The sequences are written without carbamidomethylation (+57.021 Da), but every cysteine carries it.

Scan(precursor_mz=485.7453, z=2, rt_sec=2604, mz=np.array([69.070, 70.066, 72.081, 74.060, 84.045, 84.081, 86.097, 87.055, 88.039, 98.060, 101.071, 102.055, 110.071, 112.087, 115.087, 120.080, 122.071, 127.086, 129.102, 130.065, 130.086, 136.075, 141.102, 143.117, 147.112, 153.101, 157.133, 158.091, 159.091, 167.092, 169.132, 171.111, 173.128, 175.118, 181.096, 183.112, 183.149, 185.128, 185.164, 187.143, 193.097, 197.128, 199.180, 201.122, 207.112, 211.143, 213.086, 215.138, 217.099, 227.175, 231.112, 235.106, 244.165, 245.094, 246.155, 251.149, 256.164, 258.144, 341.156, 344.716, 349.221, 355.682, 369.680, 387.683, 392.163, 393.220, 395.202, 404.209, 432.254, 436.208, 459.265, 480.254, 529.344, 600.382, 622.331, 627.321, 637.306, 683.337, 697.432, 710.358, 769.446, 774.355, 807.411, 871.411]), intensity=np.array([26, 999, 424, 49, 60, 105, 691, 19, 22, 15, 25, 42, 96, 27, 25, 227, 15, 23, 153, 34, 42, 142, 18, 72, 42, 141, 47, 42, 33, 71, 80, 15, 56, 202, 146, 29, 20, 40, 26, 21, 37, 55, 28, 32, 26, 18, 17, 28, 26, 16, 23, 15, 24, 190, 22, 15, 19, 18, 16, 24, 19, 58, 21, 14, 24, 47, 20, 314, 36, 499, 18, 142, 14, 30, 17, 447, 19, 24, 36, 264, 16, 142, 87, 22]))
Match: VPM[Oxidation]FSFAR (prob. 0.99)
Mods: oxidation on M3 | Formula: C45H67N11O11S | Backbone bonds with an ion: 7 of 7 | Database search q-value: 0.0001 | Protein match: Carbamoyl phosphate synthase arginine-specific large chain (PHATRDRAFT_24195, B7GEG8)
Assignments:
immonium P 70.066
immonium V 72.081
immonium R-17 112.087
immonium F 120.080
y1-17 158.091
a2 169.132
y1 175.118
b2 197.128
internal FS-28 207.112
internal PM[Oxidation]-28 217.099
internal FS 235.106
internal PM[Oxidation] 245.094
y2 246.155
y6-64^2+ 355.682
y6^2+ 387.683
internal PM[Oxidation]F 392.163
y3 393.220
y7-64^2+ 404.209
y7^2+ 436.208
y4 480.254
y5 627.321
y6-64 710.358
y6 774.355
y7-64 807.411
y7 871.411

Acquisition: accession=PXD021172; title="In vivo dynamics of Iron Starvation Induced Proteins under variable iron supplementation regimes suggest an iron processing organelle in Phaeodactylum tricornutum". Species sampled: Phaeodactylum tricornutum. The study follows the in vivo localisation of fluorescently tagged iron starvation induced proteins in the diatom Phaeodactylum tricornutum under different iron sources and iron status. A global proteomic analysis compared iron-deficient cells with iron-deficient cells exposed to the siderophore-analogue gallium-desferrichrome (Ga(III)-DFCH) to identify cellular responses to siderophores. Conditions of this sample: material: cells. Protease for the digest: trypsin. The data come from Q Exactive Plus.